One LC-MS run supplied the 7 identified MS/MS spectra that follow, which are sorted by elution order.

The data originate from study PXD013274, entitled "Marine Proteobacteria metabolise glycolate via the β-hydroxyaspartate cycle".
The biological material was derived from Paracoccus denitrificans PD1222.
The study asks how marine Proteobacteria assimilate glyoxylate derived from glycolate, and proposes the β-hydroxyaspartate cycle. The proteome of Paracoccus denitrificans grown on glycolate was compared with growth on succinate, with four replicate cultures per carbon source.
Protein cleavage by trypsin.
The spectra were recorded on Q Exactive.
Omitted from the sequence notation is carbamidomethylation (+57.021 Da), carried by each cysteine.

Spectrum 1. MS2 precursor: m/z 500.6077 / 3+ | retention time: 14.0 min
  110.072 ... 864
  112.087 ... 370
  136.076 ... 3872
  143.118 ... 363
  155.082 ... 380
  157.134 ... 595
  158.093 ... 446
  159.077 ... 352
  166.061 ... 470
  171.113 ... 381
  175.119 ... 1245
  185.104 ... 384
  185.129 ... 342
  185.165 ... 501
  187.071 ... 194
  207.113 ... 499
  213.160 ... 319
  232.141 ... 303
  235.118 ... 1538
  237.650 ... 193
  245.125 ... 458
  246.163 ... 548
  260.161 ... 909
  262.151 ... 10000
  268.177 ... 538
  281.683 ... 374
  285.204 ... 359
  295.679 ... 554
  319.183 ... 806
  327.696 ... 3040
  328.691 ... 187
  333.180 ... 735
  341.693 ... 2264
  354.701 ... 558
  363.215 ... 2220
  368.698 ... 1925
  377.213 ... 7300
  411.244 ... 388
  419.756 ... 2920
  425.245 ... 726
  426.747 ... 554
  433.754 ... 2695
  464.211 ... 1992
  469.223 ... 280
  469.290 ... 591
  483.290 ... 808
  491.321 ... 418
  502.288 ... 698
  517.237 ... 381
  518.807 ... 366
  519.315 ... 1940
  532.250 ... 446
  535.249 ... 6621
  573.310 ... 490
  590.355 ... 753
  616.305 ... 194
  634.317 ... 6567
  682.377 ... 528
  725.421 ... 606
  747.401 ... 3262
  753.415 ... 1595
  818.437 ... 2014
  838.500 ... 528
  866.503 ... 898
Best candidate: KRPHYAIVASDSR [99%]
Matched peaks: 262.151 y2; 377.213 b6++; 535.249 y5; 634.317 y6; 136.076 immonium Y; 747.401 y7; 433.754 b7++; 341.693 b5++; 818.437 y8; 464.211 y4; 519.315 b4; 368.698 b6-NH3++; 753.415 b6; 235.118 internal PH; 175.119 y1; 260.161 b4++; 866.503 b7; 110.072 immonium H; 483.290 b8++; 333.180 b5-NH3++; 425.245 b7-NH3++; 502.288 b4-NH3; 725.421 a6; 157.134 internal AI-CO; 268.177 b2-NH3; 682.377 b5; 838.500 a7; 185.165 internal IV-CO; 245.125 y2-NH3; 158.093 y1-NH3; 491.321 a4; 171.113 internal VA; 517.237 y5-H2O; 112.087 immonium R-NH3; 518.807 b9++; 143.118 internal VA-CO; 285.204 b2; 159.077 internal AS; 185.129 internal AI; 213.160 internal IV; 469.223 internal PHYA; 616.305 y6-H2O

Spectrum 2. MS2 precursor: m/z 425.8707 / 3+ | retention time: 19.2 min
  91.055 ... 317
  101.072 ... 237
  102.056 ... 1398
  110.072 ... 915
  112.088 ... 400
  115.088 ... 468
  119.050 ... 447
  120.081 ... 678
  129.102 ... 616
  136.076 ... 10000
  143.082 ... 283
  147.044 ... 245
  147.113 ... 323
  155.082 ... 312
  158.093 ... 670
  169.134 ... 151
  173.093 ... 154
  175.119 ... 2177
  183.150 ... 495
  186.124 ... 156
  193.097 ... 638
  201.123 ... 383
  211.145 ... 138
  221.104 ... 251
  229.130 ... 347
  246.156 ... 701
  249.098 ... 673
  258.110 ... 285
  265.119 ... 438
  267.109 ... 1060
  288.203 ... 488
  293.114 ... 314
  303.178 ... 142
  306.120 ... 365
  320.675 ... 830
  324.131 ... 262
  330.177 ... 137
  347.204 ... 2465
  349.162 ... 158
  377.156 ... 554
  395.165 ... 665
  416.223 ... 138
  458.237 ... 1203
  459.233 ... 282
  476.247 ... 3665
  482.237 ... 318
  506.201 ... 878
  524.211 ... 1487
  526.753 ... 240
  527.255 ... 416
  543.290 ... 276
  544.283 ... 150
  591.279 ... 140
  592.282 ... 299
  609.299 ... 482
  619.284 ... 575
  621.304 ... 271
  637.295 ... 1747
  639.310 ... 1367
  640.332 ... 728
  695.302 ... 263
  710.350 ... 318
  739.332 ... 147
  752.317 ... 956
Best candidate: EHGAELYETAR [99%]
Matched peaks: 136.076 immonium Y; 476.247 y4; 347.204 y3; 175.119 y1; 637.295 b6; 524.211 b5; 102.056 a1; 639.310 y5; 458.237 y4-H2O; 267.109 b2; 110.072 immonium H; 506.201 b5-H2O; 246.156 y2; 249.098 b2-H2O; 158.093 y1-NH3; 395.165 b4; 619.284 b6-H2O; 377.156 b4-H2O; 609.299 a6; 265.119 internal YE-CO; 112.088 immonium R-NH3; 306.120 b3-H2O; 229.130 y2-NH3; 293.114 internal YE; 155.082 internal TA-H2O; 258.110 internal GAE; 621.304 y5-H2O; 324.131 b3; 173.093 internal TA; 330.177 y3-NH3

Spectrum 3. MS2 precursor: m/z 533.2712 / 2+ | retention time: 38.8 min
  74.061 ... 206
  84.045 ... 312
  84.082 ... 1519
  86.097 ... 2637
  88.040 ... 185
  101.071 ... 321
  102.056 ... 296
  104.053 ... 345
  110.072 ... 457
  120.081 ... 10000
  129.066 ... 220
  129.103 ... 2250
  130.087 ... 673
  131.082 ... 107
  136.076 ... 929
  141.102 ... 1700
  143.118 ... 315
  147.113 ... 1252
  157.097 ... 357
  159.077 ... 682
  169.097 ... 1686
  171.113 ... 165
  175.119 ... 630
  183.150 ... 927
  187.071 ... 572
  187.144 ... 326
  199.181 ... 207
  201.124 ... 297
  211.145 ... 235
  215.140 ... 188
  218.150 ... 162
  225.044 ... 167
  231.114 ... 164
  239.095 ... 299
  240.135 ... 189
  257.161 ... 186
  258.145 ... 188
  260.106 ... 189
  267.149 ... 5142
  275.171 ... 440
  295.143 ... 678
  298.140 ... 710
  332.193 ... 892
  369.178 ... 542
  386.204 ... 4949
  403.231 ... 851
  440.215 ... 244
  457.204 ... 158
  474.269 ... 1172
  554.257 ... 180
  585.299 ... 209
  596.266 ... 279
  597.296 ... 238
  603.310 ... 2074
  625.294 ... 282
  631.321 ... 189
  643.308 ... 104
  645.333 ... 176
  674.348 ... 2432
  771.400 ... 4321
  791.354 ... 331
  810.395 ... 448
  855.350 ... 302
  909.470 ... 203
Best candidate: FFPAEAAGGAK [99%]
Matched peaks: 120.081 immonium F; 267.149 a2; 386.204 y9++; 771.400 y9; 674.348 y8; 129.103 y1-H2O; 603.310 y7; 141.102 internal PA-CO; 169.097 internal PA; 84.082 immonium K-NH3; 147.113 y1; 474.269 y6; 332.193 y4; 403.231 y5; 298.140 internal PAE; 295.143 b2; 130.087 y1-NH3; 369.178 internal PAEA; 275.171 y3; 101.071 internal AG-CO; 84.045 immonium E-H2O; 201.124 y2-NH3; 102.056 immonium E; 440.215 internal PAEAA; 129.066 internal AG; 585.299 y7-H2O; 258.145 y3-NH3; 257.161 y3-H2O; 218.150 y2

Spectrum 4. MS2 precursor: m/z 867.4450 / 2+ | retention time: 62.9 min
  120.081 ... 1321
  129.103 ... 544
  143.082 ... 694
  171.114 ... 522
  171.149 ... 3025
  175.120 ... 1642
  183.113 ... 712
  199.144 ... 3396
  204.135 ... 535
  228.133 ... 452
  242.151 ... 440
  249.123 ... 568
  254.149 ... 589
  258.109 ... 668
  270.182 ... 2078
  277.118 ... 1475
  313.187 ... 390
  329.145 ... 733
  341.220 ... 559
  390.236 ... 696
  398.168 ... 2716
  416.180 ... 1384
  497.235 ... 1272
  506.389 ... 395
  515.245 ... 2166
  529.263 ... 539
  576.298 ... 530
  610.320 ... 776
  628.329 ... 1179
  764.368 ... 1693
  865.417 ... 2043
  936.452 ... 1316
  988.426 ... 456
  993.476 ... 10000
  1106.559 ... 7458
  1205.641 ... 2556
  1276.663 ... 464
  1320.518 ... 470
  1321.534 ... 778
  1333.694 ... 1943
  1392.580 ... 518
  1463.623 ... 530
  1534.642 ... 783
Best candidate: ISAEGAVIGATGFQQER [99%]
Matched peaks: 993.476 y9; 1106.559 y10; 1205.641 y11; 270.182 internal VIG; 865.417 y7; 1333.694 y13; 764.368 y6; 175.120 y1; 120.081 immonium F; 936.452 y8; 497.235 y9++; 628.329 b7; 610.320 b7-H2O; 329.145 internal AEGA; 183.113 b2-H2O; 258.109 internal QE; 254.149 b3-H2O; 341.220 internal GAVI; 529.263 b6; 171.114 internal AV; 1276.663 y12; 228.133 internal GAV; 242.151 internal IGA

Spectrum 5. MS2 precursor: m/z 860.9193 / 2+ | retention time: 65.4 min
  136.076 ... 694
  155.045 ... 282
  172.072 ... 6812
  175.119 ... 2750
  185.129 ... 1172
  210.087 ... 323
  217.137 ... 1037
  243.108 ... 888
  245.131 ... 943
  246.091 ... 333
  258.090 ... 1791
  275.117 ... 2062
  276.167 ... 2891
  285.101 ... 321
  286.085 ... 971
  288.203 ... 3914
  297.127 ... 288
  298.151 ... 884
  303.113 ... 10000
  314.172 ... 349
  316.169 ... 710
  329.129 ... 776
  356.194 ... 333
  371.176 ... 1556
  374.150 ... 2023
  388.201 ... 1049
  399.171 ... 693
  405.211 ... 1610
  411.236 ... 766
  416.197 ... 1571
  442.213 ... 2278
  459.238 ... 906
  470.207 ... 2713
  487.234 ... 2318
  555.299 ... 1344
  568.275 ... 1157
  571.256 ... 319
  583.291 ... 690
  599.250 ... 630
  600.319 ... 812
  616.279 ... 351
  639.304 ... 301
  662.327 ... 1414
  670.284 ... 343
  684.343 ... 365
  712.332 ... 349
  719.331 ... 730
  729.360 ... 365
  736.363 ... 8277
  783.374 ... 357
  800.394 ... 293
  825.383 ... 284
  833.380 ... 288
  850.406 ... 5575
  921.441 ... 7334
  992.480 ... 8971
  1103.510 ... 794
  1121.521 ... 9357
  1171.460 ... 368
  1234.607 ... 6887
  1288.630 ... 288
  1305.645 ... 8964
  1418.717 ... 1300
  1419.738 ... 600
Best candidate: GNMIALEAANPAYETR [98%]
Matched peaks: 303.113 b3; 1121.521 y10; 992.480 y9; 1305.645 y12; 736.363 y6; 921.441 y8; 1234.607 y11; 172.072 b2; 850.406 y7; 276.167 y2; 175.119 y1; 470.207 b5-NH3; 487.234 b5; 275.117 a3; 405.211 y3; 416.197 b4; 1418.717 y13; 185.129 internal IA; 568.275 y4; 388.201 a4; 217.137 internal MI-CO; 286.085 b3-NH3; 245.131 internal MI; 459.238 a5; 600.319 b6; 1103.510 y10-H2O; 719.331 y6-NH3; 316.169 internal MIA; 136.076 immonium Y; 399.171 b4-NH3; 583.291 b6-NH3; 729.360 b7; 783.374 b8-NH3; 712.332 b7-NH3; 314.172 internal ALE; 246.091 internal NM; 285.101 b3-H2O; 639.304 y5; 800.394 b8; 833.380 y7-NH3; 155.045 b2-NH3

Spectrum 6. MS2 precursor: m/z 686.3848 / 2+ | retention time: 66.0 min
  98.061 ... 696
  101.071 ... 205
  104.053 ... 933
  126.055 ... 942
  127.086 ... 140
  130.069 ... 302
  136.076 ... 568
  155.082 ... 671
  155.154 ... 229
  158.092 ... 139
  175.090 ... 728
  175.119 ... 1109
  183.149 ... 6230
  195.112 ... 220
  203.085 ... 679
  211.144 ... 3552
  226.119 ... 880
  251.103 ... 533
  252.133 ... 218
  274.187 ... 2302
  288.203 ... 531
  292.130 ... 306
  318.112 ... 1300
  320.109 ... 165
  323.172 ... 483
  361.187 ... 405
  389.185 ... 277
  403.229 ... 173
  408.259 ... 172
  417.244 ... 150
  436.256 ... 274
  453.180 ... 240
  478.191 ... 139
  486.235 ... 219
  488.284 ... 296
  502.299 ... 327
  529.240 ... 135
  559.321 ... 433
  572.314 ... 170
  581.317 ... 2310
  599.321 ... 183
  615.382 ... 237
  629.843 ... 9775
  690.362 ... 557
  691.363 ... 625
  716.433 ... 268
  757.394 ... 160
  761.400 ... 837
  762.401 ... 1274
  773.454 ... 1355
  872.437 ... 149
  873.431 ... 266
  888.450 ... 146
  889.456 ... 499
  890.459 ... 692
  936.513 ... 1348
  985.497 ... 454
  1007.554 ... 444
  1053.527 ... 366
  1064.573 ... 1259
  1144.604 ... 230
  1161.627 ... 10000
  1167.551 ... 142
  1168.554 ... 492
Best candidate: LPPGAYGTIVEVR [99%]
Matched peaks: 1161.627 y11; 629.843 y12++; 183.149 a2; 211.144 b2; 581.317 y11++; 274.187 y2; 773.454 y7; 936.513 y8; 1064.573 y10; 175.119 y1; 226.119 internal PGA; 155.082 internal PG; 136.076 immonium Y; 323.172 internal PPGA; 1007.554 y9; 502.299 y4; 292.130 internal GAY; 389.185 internal PGAY; 436.256 b5; 716.433 y6; 615.382 y5; 1144.604 y11-NH3; 195.112 internal PP; 486.235 internal PPGAY; 252.133 internal PPG; 599.321 b6; 403.229 y3; 408.259 a5; 572.314 y11-H2O++; 757.394 b8; 127.086 internal PG-CO; 158.092 y1-NH3

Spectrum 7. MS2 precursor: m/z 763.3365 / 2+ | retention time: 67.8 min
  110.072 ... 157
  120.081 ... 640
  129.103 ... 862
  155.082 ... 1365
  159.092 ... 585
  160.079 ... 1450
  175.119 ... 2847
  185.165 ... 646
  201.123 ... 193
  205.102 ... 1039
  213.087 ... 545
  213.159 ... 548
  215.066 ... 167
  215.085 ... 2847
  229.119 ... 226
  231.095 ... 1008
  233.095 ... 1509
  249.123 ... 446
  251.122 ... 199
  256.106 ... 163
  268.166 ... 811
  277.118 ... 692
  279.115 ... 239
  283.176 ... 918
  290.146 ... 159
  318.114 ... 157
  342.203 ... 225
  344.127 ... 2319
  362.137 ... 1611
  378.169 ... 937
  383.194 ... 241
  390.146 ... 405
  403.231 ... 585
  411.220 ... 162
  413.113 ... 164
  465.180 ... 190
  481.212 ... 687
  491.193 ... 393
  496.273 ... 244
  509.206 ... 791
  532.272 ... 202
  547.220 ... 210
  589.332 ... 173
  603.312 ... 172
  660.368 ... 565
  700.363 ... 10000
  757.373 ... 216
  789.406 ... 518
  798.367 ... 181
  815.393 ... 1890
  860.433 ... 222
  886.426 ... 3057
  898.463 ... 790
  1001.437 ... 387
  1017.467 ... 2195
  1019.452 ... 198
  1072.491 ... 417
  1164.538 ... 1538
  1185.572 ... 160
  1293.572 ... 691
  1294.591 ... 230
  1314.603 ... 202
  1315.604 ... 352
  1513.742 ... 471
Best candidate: MTEFMADPAEIDR [99%]
Matched peaks: 700.363 y6; 886.426 y8; 175.119 y1; 215.085 b2-H2O; 344.127 b3-H2O; 1017.467 y9; 815.393 y7; 362.137 b3; 1164.538 y10; 233.095 b2; 205.102 a2; 231.095 internal TE; 378.169 internal TEF; 509.206 b4; 277.118 internal EF; 1293.572 y11; 481.212 a4; 120.081 immonium F; 403.231 y3; 213.087 internal DP; 249.123 internal EF-CO; 491.193 b4-H2O; 279.115 internal FM; 229.119 internal ID; 532.272 y4; 251.122 internal FM-CO; 201.123 internal ID-CO; 465.180 internal FMAD; 798.367 y7-NH3; 603.312 y5; 411.220 internal PAEI; 290.146 y2; 318.114 internal MAD